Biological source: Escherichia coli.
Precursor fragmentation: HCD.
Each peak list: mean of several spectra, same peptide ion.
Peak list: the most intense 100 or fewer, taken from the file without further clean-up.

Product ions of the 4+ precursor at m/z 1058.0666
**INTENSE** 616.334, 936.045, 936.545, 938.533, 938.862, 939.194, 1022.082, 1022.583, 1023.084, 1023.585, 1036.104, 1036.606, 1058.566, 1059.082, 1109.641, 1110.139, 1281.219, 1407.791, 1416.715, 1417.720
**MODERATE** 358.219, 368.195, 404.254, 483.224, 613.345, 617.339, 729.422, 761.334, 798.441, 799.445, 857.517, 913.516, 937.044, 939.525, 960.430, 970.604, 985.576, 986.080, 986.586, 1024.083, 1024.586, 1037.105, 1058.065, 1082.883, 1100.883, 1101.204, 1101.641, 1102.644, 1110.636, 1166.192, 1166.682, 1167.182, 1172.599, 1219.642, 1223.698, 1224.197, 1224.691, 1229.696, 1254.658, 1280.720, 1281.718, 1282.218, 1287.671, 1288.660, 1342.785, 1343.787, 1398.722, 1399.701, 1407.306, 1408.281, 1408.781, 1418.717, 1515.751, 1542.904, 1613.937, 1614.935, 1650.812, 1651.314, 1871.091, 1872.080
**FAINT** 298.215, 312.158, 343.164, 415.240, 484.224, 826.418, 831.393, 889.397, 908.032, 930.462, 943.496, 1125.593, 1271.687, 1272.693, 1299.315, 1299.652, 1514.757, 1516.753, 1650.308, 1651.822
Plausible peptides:
  IMLVAQKEASTDEPGVNDLFTVGTVASILQMLKLPDGTVK (very strong)
Modifications: none; Elemental formula: C187H314N46O60S2; Bond coverage: 21 of 39; From protein: Lon protease (lon, P0A9M0)
Ions assigned: 938.862 -> y27^3 M+1, 616.334 -> y6, 939.194 -> y27^3 M+2, 1110.139 -> y21^2 M+1, 1416.715 -> b13, 936.545 -> y18^2 M+1, 1407.791 -> y27^2 M+1, 1109.641 -> y21^2, 938.533 -> y27^3, 936.045 -> y18^2, 1036.606 -> y20^2 M+1, 1281.219 -> y24^2 M+1, 1417.720 -> b13 M+1, 1036.104 -> y20^2, 1408.281 -> y27^2 M+2, 1110.636 -> y21^2 M+2, 358.219 -> b3, 483.224 -> PGVND internal, 985.576 -> y19^2, 939.525 -> y27^3 M+3, 1058.065 -> p^4, 1281.718 -> y24^2 M+2, 1280.720 -> y24^2, 1407.306 -> y27^2, 729.422 -> y7, 1101.641 -> y10, 404.254 -> y4, 1037.105 -> y20^2 M+2, 857.517 -> y8, 1342.785 -> y12, 937.044 -> y18^2 M+2, 986.080 -> y19^2 M+1, 1418.717 -> b13 M+2, 1166.682 -> y22^2 M+1, 1613.937 -> y15, 1282.218 -> y24^2 M+3, 986.586 -> y19^2 M+2, 1287.671 -> b12, 1343.787 -> y12 M+1, 1229.696 -> y11, 1408.781 -> y27^2 M+3, 1614.935 -> y15 M+1, 1398.722 -> b13-18, 1872.080 -> y18 M+1, 617.339 -> y6 M+1, 970.604 -> y9, 1871.091 -> y18, 1542.904 -> y14, 1288.660 -> b12 M+1, 368.195 -> PGVN internal, 913.516 -> b8, 1102.644 -> y10 M+1, 1224.197 -> y23^2 M+1, 1166.192 -> y22^2, 1223.698 -> y23^2, 1167.182 -> y22^2 M+2, 1224.691 -> y23^2 M+2, 1399.701 -> b13-17, 343.164 -> NDL internal, 484.224 -> PGVND internal M+1, 415.240 -> MLVA internal, 826.418 -> b16-18^2